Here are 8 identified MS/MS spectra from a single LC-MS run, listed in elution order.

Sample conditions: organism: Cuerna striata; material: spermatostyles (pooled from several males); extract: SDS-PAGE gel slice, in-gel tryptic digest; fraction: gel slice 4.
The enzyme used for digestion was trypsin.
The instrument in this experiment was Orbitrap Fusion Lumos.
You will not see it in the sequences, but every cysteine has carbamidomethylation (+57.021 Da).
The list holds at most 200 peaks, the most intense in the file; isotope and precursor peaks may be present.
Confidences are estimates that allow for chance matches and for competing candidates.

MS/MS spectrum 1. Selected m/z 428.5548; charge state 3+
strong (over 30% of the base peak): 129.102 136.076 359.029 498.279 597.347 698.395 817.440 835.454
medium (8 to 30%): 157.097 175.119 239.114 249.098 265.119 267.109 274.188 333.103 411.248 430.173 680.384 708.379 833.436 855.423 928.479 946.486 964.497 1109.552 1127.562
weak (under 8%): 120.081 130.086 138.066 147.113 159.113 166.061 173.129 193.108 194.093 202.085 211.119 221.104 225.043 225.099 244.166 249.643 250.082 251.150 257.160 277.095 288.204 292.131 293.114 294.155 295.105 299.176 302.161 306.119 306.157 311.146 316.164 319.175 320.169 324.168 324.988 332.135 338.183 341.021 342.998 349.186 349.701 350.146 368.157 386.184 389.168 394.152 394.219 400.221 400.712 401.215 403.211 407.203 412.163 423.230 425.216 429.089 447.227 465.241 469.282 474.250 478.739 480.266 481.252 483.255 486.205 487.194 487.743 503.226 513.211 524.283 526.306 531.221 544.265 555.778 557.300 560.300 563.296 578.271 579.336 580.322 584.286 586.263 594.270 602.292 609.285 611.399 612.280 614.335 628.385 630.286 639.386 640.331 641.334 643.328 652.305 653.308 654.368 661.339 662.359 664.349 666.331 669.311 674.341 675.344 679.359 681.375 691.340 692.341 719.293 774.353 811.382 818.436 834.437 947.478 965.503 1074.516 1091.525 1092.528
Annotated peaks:
| m/z | ion |
|---|---|
| 175.119 | y1 +R |
| 274.188 | y2 +V |
| 411.248 | y3 +H |
| 498.279 | y4 +S |
| 249.643 | y4++ |
| 597.347 | y5 +V |
| 299.176 | y5++ |
| 698.395 | y6 +T |
| 349.701 | y6++ |
| 835.454 | y7 +H |
| 964.497 | y8 +E |
| 1127.562 | y9 +Y |
| 157.097 | b2 +GV |
| 586.263 | b5 +YEH |
| 257.160 | y2-NH3 |
| 394.219 | y3-NH3 |
| 480.266 | y4-H2O |
| 481.252 | y4-NH3 |
| 579.336 | y5-H2O |
| 580.322 | y5-NH3 |
| 680.384 | y6-H2O |
| 681.375 | y6-NH3 |
| 817.440 | y7-H2O |
| 946.486 | y8-H2O |
| 1091.525 | b10-H2O |
| 129.102 | a2 |
| 211.119 | int HT-CO |
| 221.104 | int HT-H2O |
| 225.099 | int SH |
| 239.114 | int HT |
| 249.098 | int EH-H2O |
| 265.119 | int YE-CO |
| 267.109 | int EH |
| 293.114 | int YE |
| 306.157 | int VSH-H2O |
| 324.168 | int VSH |
| 338.183 | int HTV |
| 350.146 | int EHT-H2O |
| 368.157 | int EHT |
| 412.163 | int YEH-H2O |
| 425.216 | int HTVS |
| 430.173 | int YEH |
| 531.221 | int YEHT |
| 136.076 | immonium Y |
| 818.436 | y7-H2O isotope |
| 965.503 | y8 isotope |
| 1092.528 | b10-H2O isotope |
Proposed peptide: GVYEHTVSHVR
Confidence: high
Elemental formula: C56H86N18O17
Bonds covered: 9 of 10
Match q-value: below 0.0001
Precursor neutral mass: 1282.643 Da

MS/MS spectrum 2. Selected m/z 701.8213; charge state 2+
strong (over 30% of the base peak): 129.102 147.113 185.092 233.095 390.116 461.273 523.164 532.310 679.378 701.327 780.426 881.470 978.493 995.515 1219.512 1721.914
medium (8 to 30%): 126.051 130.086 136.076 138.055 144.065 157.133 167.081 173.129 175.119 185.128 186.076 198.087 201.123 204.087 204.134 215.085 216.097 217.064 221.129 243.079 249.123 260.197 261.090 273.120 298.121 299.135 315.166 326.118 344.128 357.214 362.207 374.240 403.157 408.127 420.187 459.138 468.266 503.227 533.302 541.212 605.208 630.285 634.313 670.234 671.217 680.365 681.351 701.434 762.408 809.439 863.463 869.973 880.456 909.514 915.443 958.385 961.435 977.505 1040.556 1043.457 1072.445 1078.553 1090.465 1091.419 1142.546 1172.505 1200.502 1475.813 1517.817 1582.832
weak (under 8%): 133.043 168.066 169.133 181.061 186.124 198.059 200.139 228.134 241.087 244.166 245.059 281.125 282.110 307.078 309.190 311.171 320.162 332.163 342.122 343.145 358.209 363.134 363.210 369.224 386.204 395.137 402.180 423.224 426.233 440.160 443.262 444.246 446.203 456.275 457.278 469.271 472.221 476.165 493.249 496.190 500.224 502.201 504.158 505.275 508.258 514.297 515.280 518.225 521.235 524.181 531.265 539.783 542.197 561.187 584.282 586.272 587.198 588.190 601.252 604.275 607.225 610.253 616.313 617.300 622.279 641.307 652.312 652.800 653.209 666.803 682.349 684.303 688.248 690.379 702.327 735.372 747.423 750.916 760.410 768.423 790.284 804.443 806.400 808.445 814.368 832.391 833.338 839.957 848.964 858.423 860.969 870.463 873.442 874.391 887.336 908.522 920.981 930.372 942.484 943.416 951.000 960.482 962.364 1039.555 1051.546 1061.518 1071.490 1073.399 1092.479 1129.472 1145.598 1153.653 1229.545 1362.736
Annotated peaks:
| m/z | ion |
|---|---|
| 147.113 | y1 +K |
| 260.197 | y2 +I |
| 374.240 | y3 +N |
| 461.273 | y4 +S |
| 532.310 | y5 +A |
| 679.378 | y6 +F |
| 780.426 | y7 +T |
| 881.470 | y8 +T |
| 995.515 | y9 +N |
| 1142.546 | y10 +M(ox) |
| 261.090 | b2 +EM |
| 408.127 | b3 +M(ox) |
| 129.102 | y1-H2O |
| 130.086 | y1-NH3 |
| 357.214 | y3-NH3 |
| 443.262 | y4-H2O |
| 444.246 | y4-NH3 |
| 514.297 | y5-H2O |
| 515.280 | y5-NH3 |
| 762.408 | y7-H2O |
| 863.463 | y8-H2O |
| 977.505 | y9-H2O |
| 978.493 | y9-NH3 |
| 1078.553 | y10-CH4SO |
| 243.079 | b2-H2O |
| 344.128 | b3-CH4SO |
| 390.116 | b3-H2O |
| 504.158 | b4-H2O |
| 605.208 | b5-H2O |
| 233.095 | a2 |
| 198.087 | int NT-H2O |
| 200.139 | int NI-CO |
| 216.097 | int NT |
| 228.134 | int NI |
| 273.120 | int ASN |
| 315.166 | int SNI |
| 320.162 | int TFA |
| 363.134 | int M(ox)NT |
| 386.204 | int ASNI |
| 420.187 | int FASN |
Proposed peptide: EMM(ox)NTTFASNIK
Confidence: high
Elemental formula: C58H95N15O21S2
Bonds covered: 10 of 11
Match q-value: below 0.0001
Precursor neutral mass: 1401.628 Da
Looks chimeric with: TFIMVKPDGVHR [z=2] - y1 175.119, b2 249.123, b3 362.207, y4 468.266, b4 493.249, y7 808.445

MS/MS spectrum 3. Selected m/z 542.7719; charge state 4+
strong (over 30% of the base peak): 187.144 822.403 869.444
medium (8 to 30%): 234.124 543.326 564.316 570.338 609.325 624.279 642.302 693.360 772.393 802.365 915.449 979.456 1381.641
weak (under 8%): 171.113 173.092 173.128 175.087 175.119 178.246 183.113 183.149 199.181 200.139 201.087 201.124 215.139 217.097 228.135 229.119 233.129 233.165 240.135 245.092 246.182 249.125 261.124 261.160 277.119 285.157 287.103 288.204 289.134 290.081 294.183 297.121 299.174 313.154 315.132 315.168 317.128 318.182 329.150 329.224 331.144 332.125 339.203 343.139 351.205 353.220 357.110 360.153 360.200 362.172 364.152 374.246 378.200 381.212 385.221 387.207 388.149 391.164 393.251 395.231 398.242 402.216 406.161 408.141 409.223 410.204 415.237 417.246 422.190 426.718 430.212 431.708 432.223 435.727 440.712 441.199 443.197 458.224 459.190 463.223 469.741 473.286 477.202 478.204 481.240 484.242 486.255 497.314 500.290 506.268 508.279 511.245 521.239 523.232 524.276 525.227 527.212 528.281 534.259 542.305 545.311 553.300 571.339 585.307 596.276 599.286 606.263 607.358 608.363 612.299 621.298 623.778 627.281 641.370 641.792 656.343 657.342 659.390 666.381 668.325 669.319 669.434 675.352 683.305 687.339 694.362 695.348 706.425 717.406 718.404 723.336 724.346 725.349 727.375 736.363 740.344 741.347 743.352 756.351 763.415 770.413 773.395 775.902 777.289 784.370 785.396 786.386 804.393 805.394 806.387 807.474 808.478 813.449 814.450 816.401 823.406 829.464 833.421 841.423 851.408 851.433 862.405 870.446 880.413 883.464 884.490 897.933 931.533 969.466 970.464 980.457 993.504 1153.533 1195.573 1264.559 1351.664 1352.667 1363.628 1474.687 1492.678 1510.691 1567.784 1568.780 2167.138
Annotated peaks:
| m/z | ion |
|---|---|
| 385.221 | y3 +HTK |
| 642.302 | y5 +PC |
| 743.352 | y6 +T |
| 880.413 | y7 +H |
| 440.712 | y7++ |
| 993.504 | y8 +L |
| 1153.533 | y9 +C |
| 641.792 | y10++ +E |
| 1381.641 | y11 +V |
| 1510.691 | y12 +E |
| 897.933 | y15++ +GNL |
| 261.160 | b2 +LF |
| 374.246 | b3 +I |
| 545.311 | b5 +GN |
| 862.405 | y7-H2O |
| 431.708 | y7-H2O++ |
| 1264.559 | y10-H2O |
| 1363.628 | y11-H2O |
| 1492.678 | y12-H2O |
| 528.281 | b5-NH3 |
| 641.370 | b6-NH3 |
| 770.413 | b7-NH3 |
| 233.165 | a2 |
Proposed peptide: LFIGNLEVECLHTPCHTK
Confidence: fairly high
Elemental formula: C95H150N26O28S2
Bonds covered: 12 of 17
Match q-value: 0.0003
Precursor neutral mass: 2167.058 Da

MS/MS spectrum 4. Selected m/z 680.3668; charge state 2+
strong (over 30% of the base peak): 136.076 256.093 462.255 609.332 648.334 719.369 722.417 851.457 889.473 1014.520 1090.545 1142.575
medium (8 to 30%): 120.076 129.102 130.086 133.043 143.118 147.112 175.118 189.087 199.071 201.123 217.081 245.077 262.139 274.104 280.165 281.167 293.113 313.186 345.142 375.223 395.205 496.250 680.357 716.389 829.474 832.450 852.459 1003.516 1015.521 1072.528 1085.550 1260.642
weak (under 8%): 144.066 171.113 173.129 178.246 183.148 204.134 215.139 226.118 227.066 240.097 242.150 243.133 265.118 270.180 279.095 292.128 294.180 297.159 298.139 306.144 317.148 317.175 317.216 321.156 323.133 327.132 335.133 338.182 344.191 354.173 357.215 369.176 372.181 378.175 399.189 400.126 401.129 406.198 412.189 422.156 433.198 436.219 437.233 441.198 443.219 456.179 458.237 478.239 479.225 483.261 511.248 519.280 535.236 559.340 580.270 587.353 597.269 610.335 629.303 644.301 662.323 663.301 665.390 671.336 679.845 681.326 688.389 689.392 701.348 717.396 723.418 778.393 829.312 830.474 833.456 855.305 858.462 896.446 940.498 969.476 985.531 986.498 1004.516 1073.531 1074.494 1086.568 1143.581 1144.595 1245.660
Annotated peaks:
| m/z | ion |
|---|---|
| 147.112 | y1 +K |
| 262.139 | y2 +D |
| 375.223 | y3 +L |
| 462.255 | y4 +S |
| 648.334 | y5 +W |
| 719.369 | y6 +A |
| 832.450 | y7 +L |
| 889.473 | y8 +G |
| 1003.516 | y9 +N |
| 1090.545 | y10 +S |
| 1260.642 | y12 +GI |
| 270.180 | b3 +VGI |
| 357.215 | b4 +S |
| 130.086 | y1-NH3 |
| 986.498 | y9-NH3 |
| 1072.528 | y10-H2O |
| 511.248 | b6-NH3 |
| 129.102 | a2 |
| 242.150 | int GLA |
| 458.237 | int LAWS |
| 833.456 | y7 isotope |
| 1004.516 | y9 isotope |
| 1073.531 | y10-H2O isotope |
Proposed peptide: VGISNGLAWSLDK
Confidence: high
Elemental formula: C61H98N16O19
Bonds covered: 11 of 12
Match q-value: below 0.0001
Precursor neutral mass: 1358.719 Da
Looks chimeric with: DTGAYELITGYR [z=2] - y1 175.118, b2 217.081, b3 274.104, y2 338.182, b4 345.142, y3 395.205, y4 496.250, y5 609.332, y6 722.417, y7 851.457, y8 1014.520, y10 1142.575

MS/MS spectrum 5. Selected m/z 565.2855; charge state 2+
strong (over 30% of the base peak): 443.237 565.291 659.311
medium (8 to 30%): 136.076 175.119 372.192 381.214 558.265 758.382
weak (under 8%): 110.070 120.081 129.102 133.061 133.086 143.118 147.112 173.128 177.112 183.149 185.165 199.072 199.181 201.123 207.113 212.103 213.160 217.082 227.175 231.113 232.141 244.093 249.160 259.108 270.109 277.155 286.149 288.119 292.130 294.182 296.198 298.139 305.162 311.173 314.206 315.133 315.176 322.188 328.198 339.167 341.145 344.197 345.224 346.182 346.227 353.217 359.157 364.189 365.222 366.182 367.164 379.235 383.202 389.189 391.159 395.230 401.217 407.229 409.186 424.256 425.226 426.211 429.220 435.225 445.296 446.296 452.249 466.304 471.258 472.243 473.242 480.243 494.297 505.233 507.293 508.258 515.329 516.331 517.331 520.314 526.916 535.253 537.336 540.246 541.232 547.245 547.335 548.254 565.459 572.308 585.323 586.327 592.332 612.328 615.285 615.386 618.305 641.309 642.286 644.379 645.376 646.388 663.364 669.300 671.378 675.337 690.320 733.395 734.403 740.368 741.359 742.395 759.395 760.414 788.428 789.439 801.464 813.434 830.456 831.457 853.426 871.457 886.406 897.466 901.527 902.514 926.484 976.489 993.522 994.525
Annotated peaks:
| m/z | ion |
|---|---|
| 175.119 | y1 +R |
| 232.141 | y2 +G |
| 346.182 | y3 +N |
| 443.237 | y4 +P |
| 558.265 | y5 +D |
| 659.311 | y6 +T |
| 758.382 | y7 +V |
| 871.457 | y8 +L |
| 259.108 | b2 +(pyro)-QF |
| 372.192 | b3 +L |
| 471.258 | b4 +V |
| 572.308 | b5 +T |
| 425.226 | y4-H2O |
| 426.211 | y4-NH3 |
| 541.232 | y5-NH3 |
| 642.286 | y6-NH3 |
| 740.368 | y7-H2O |
| 741.359 | y7-NH3 |
| 231.113 | a2 |
| 344.197 | a3 |
| 173.128 | int VT-CO |
| 185.165 | int LV-CO |
| 199.072 | int TD-H2O |
| 201.123 | int VT |
| 212.103 | int PN |
| 213.160 | int LV |
| 217.082 | int TD |
| 296.198 | int LVT-H2O |
| 314.206 | int LVT |
| 120.081 | immonium F |
Proposed peptide: (pyro)-QFLVTDPNGR
Confidence: high
Elemental formula: C50H76N14O16
Bonds covered: 8 of 9
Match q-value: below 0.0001
Precursor neutral mass: 1128.556 Da

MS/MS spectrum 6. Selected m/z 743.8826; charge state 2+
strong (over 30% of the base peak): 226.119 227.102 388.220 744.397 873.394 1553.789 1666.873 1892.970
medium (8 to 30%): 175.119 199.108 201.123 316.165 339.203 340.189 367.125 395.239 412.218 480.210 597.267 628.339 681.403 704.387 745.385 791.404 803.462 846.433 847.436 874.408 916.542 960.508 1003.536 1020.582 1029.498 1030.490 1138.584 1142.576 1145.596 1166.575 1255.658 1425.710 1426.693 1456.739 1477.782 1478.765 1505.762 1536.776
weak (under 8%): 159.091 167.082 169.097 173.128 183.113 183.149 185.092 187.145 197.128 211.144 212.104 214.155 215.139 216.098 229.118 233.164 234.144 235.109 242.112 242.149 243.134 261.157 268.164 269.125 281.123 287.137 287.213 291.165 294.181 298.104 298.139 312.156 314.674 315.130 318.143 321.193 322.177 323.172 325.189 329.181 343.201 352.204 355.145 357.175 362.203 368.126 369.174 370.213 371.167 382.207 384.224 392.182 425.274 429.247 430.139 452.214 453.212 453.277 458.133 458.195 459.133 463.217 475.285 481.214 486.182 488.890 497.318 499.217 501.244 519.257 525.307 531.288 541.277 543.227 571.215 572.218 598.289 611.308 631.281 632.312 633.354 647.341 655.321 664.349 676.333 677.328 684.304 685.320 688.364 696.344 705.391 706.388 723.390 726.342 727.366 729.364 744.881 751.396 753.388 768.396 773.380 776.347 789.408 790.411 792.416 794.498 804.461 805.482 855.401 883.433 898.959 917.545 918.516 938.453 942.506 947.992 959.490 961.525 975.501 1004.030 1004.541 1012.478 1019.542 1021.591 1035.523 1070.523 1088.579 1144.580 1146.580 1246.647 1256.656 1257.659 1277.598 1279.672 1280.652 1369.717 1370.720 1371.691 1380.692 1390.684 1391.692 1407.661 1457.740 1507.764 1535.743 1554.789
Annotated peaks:
| m/z | ion |
|---|---|
| 261.157 | y2 +NK |
| 362.203 | y3 +T |
| 475.285 | y4 +L |
| 633.354 | y6 +GT |
| 704.387 | y7 +A |
| 803.462 | y8 +V |
| 916.542 | y9 +I |
| 688.364 | y13++ |
| 298.104 | b3 +(pyro)-QAD |
| 458.133 | b4 +C |
| 571.215 | b5 +I |
| 684.304 | b6 +I |
| 1012.478 | b10 |
| 430.139 | a4 |
| 459.133 | b4 isotope |
| 572.218 | b5 isotope |
| 705.391 | y7 isotope |
| 804.461 | y8 isotope |
| 917.545 | y9 isotope |
Proposed peptide: (pyro)-QADCIIVAGTLTNK
Confidence: fairly high
Elemental formula: C63H107N17O22S
Bonds covered: 10 of 13
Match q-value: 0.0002
Precursor neutral mass: 1485.751 Da
Looks chimeric with: DLYANTVLSGGTTM(ox)YPGIADR [z=3] - y1 175.119, b2 229.118, b3 392.182, b4 463.217, y5 531.288, y6 628.339, y7 791.404

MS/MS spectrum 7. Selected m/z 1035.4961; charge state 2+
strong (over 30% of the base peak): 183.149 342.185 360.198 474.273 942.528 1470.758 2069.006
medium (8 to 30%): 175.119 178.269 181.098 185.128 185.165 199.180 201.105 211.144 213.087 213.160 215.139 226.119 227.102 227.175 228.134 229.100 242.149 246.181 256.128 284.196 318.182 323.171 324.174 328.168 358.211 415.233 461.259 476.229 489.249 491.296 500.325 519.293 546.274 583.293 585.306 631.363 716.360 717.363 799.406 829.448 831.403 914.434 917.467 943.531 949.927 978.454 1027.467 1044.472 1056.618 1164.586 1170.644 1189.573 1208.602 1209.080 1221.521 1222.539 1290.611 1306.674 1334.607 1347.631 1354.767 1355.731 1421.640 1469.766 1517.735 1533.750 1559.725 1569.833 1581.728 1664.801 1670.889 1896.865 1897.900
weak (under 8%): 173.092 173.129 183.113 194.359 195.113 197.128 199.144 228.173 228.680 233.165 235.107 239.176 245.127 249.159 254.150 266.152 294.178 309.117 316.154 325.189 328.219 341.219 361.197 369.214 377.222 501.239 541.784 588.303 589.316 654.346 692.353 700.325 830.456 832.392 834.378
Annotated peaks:
| m/z | ion |
|---|---|
| 246.181 | y2 +VK |
| 377.222 | y3 +M |
| 474.273 | y4 +P |
| 831.403 | y7 +NNE |
| 1581.728 | y14 |
| 229.100 | b2 +MP |
| 342.185 | b3 +I |
| 489.249 | b4 +F |
| 546.274 | b5 +G |
| 228.173 | y2-H2O |
| 360.198 | y3-NH3 |
| 585.306 | y5-H2O |
| 914.434 | y8-CH4SO |
| 1189.573 | y10-CH4SO |
| 1290.611 | y11-CH4SO |
| 1347.631 | y12-CH4SO |
| 1517.735 | y14-CH4SO |
| 1664.801 | y15-CH4SO |
| 201.105 | a2 |
| 461.259 | a4 |
| 228.134 | int GLG |
| 318.182 | int IFG |
| 328.168 | int PMV |
| 358.211 | int PIF |
| 415.233 | int PIFG |
| 361.197 | y3-NH3 isotope |
Proposed peptide: MPIFGLGTFQM(ox)NNEPMVK
Confidence: high
Elemental formula: C92H144N22O26S3
Bonds covered: 8 of 17
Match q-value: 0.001
Precursor neutral mass: 2068.978 Da

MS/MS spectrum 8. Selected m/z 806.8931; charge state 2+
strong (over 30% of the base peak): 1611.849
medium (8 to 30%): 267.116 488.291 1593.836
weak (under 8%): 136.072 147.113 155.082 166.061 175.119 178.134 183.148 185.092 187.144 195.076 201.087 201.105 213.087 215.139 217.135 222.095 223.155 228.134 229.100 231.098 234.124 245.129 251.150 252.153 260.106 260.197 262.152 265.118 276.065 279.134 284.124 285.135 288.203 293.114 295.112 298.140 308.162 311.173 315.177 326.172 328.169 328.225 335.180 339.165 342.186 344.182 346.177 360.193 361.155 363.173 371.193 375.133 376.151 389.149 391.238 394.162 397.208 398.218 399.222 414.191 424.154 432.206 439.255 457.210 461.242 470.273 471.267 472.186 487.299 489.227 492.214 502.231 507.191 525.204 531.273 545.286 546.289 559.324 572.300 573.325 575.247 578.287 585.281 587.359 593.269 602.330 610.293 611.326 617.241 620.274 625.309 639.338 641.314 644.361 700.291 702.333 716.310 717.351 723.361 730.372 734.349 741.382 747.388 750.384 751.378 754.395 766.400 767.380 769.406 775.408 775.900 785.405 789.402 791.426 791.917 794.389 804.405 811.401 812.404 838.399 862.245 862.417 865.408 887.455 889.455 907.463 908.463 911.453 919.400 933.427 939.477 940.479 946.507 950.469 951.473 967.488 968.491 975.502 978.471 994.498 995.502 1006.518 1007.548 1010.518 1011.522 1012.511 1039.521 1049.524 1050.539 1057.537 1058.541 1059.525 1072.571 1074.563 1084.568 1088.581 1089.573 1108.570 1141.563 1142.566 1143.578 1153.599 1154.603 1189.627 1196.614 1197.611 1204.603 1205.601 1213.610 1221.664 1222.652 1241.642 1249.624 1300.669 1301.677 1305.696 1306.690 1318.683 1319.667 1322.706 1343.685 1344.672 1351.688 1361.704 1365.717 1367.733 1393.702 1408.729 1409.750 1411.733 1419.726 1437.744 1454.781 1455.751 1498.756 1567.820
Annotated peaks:
| m/z | ion |
|---|---|
| 147.113 | y1 +K |
| 260.197 | y2 +L |
| 391.238 | y3 +M |
| 488.291 | y4 +P |
| 587.359 | y5 +V |
| 747.388 | y6 +C |
| 862.417 | y7 +D |
| 975.502 | y8 +I |
| 1088.581 | y9 +L |
| 1189.627 | y10 +T |
| 1318.683 | y11 +E |
| 295.112 | b2 +MY |
| 424.154 | b3 +E |
| 525.204 | b4 +T |
| 471.267 | y4-NH3 |
| 1300.669 | y11-H2O |
| 507.191 | b4-H2O |
| 620.274 | b5-H2O |
| 267.116 | a2 |
| 326.172 | int ETL-H2O |
| 328.169 | int VPM |
| 328.225 | int TLI |
| 342.186 | int PML |
| 344.182 | int ETL |
| 375.133 | int DCV |
| 376.151 | int YET-H2O |
| 389.149 | int IDC |
| 394.162 | int YET |
| 472.186 | int DCVP |
| 502.231 | int LIDC |
Proposed peptide: MYETLIDCVPMLK
Confidence: high
Elemental formula: C71H117N15O21S3
Bonds covered: 11 of 12
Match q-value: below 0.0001
Precursor neutral mass: 1611.772 Da